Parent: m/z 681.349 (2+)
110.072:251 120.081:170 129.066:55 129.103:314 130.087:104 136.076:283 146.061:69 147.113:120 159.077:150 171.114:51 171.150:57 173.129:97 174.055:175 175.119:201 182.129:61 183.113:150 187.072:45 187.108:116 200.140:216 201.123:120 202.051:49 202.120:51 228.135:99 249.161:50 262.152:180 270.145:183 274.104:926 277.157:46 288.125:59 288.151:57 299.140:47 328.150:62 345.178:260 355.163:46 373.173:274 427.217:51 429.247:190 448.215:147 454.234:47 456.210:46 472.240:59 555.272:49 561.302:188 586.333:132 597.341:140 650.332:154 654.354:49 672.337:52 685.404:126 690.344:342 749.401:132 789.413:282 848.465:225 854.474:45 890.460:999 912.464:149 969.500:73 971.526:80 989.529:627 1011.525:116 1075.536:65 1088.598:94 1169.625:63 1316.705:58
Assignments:
175.119,y1
262.152,y2
448.215,y4
561.302,y5
690.344,y6
789.413,y7
890.460,y8
989.529,y9
1088.598,y10
159.077,b2
274.104,b3
373.173,b4
472.240,b5
971.526,y9-H2O
355.163,b4-H2O
454.234,b5-H2O
654.354,b7-H2O
345.178,a4
171.114,internal LG
173.129,internal VT-CO
183.113,internal VT-H2O
187.072,internal GE
201.123,internal VT
Likeliest peptide: TGDVVTVELGESR
Confidence in the match: 0.70
Next best: TGDVVTVEIGESR (prob. 0.30)
Leucine and isoleucine cannot be told apart here.
Precursor neutral mass: 1360.683 Da

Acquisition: The protease used was trypsin. These are HCD spectra.